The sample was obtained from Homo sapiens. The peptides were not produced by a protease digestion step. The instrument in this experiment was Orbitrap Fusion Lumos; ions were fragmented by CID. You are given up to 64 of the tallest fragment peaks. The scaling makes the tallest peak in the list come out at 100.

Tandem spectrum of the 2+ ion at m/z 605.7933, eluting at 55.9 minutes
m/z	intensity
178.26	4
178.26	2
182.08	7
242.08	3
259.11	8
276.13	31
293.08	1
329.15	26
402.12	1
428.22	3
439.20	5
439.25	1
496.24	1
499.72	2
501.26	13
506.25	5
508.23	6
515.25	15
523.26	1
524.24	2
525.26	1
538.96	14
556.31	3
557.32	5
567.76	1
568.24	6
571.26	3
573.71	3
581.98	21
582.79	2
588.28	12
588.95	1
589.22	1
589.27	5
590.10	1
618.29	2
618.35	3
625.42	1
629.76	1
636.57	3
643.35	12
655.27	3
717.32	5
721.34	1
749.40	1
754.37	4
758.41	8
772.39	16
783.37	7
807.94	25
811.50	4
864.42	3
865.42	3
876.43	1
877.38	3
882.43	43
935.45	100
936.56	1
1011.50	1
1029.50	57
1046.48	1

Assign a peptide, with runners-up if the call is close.
FQYESKVFY - 0.99

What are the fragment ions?
y1 +Y 182.08; y2 +F 329.15; y3 +V 428.22; y4 +K 556.31; y5 +S 643.35; y6 +E 772.39; y7 +Y 935.45; b2 +FQ 276.13; b3 +Y 439.20; b4 +E 568.24; b5 +S 655.27; b6 +K 783.37; b7 +V 882.43; b8 +F 1029.50; b8++ 515.25; y6-H2O 754.37; y8-NH3 1046.48; y8-H2O++ 523.26; b2-NH3 259.11; b7-H2O 864.42; b8-H2O 1011.50; b8-H2O++ 506.25; b7-H2O isotope 865.42

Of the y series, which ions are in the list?
y1, y2, y3, y4, y5, y6 and y7.

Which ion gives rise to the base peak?
The ion at m/z 935.45 is y7, corresponding to the last 7 residues (YESKVFY), charge 1+.

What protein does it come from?
14-3-3 protein eta (YWHAH, Q04917), residues 115 to 123.